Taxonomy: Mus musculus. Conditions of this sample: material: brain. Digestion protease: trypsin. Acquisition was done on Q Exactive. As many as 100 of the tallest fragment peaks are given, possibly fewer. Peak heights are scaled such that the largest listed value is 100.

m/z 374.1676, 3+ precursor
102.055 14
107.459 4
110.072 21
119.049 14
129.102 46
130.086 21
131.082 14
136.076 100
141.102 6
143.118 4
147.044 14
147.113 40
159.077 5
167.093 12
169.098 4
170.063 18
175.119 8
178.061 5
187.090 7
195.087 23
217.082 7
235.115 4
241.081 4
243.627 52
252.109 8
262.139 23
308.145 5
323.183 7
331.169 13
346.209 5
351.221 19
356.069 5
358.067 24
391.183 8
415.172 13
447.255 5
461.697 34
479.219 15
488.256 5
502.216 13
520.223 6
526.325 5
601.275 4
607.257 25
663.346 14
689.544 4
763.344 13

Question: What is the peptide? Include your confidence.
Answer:
#1 YGHGVSEEDK (confidence 99%)

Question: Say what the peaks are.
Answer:
| m/z | ion |
|---|---|
| 136.076 | Y immonium |
| 129.102 | y1-H2O |
| 147.113 | y1 |
| 607.257 | y5 |
| 195.087 | internal GH |
| 262.139 | y2 |
| 110.072 | H immonium |
| 130.086 | y1-NH3 |
| 479.219 | y9++ |
| 102.055 | E immonium |
| 415.172 | b4 |
| 502.216 | y4-H2O |
| 763.344 | y7 |
| 167.093 | internal GH-CO |
| 252.109 | internal GHG |
| 391.183 | y3 |
| 187.090 | y3-H2O++ |
| 217.082 | internal SE |
| 520.223 | y4 |
| 601.275 | b6 |

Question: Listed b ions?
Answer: b4 and b6.

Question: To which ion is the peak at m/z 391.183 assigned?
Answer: The peak at m/z 391.183 comes from y3, that is, the last 3 residues (EDK), charge 1+.

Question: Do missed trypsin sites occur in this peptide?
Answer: No missed sites.

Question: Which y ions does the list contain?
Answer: y1, y2, y3, y4, y5, y7 and y9.